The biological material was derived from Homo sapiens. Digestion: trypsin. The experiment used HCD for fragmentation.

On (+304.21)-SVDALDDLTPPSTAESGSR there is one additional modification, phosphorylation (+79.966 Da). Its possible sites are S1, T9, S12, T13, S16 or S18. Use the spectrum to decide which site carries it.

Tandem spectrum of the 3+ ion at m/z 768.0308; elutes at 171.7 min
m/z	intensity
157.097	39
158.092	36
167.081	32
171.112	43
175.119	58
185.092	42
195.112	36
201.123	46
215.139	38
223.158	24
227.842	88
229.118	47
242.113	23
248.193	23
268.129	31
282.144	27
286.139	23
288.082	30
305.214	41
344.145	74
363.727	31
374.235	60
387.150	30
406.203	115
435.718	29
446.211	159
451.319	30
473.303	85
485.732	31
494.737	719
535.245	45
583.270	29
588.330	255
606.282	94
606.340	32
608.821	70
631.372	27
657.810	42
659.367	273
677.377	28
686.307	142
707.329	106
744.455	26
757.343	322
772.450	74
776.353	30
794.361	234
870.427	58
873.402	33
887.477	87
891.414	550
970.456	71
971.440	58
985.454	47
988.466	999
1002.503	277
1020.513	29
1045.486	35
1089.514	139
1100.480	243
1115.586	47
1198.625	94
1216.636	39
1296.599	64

A modification at S1 accounts for b3 at 686.307, b4 at 757.343 and b7 at 1100.480, whereas one at T9 does not. ion(s): y10++ at 494.737, y9 at 891.414 and y10 at 988.466 | fits: S1 | does not fit: S12. y10++ at 494.737, y9 at 891.414 and y10 at 988.466 will fit S1 but will not fit T13. Modification site S1, peptide (+304.21)-S(+79.97)VDALDDLTPPSTAESGSR.

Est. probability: 0.99
Annotated peaks: y1 = 175.119, y4 = 406.203, y5 = 535.245, y5++ = 268.129, y6 = 606.282, y7 = 707.329, y8 = 794.361, y9 = 891.414, y9++ = 446.211, y10 = 988.466, y10++ = 494.737, y11 = 1089.514, b3 = 686.307, b4 = 757.343, b5 = 870.427, b6 = 985.454, b7 = 1100.480, y1-NH3 = 158.092, y8-H2O = 776.353, y9-H2O = 873.402, y10-H2O = 970.456, y10-NH3 = 971.440, y10-H2O++ = 485.732, b2-H3PO4 = 473.303, b3-H3PO4 = 588.330, b4-H3PO4 = 659.367, b5-H3PO4 = 772.450, b6-H3PO4 = 887.477, b7-H3PO4 = 1002.503, b8-H3PO4 = 1115.586, b9-H3PO4 = 1216.636, b9-H2O = 1296.599, int. PS-CO = 157.097, int. PS-H2O = 167.081, int. PS = 185.092, int. PP = 195.112, int. LD-CO = 201.123, int. LT = 215.139, int. LD = 229.118, int. PPS = 282.144, int. VDA = 286.139, int. LDD = 344.145, int. PPSTAE = 583.270, whole tag = 305.214